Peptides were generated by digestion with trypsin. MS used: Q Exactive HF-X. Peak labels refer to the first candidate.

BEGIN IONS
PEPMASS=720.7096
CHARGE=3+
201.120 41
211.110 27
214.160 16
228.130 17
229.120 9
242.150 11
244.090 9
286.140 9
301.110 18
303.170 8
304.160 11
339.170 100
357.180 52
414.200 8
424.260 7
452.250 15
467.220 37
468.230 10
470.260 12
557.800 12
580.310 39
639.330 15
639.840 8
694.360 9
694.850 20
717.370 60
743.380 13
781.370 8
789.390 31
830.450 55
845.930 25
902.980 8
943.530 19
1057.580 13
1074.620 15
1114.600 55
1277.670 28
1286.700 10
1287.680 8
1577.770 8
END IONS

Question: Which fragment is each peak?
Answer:
* 304.16 = y2 +ER
* 467.22 = y3 +Y
* 580.31 = y4 +L
* 717.37 = y5 +H
* 830.45 = y6 +L
* 943.53 = y7 +I
* 1057.58 = y8 +N
* 1114.60 = y9 +G
* 557.80 = y9(2+)
* 1277.67 = y10 +Y
* 639.33 = y10(2+)
* 1577.77 = y13 +GDQ
* 789.39 = y13(2+)
* 845.93 = y14(2+) +L
* 229.12 = b2 +EV
* 357.18 = b3 +Q
* 470.26 = b4 +I
* 694.36 = y11-H2O(2+)
* 694.85 = y11-NH3(2+)
* 211.11 = b2-H2O
* 339.17 = b3-H2O
* 452.25 = b4-H2O
* 201.12 = a2
* 242.15 = internal QI
* 286.14 = internal LGD
* 414.20 = internal LGDQ

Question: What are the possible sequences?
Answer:
1. EVQILGDQYGNILHLYER	0.99

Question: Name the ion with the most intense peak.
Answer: The ion b3-H2O gives the peak at m/z 339.170; it corresponds to the first 3 residues (EVQ), charge 1+ after loss of water.

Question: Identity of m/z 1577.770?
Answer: The ion observed at m/z 1577.770 is y13. It represents the last 13 residues (GDQYGNILHLYER), charge 1+.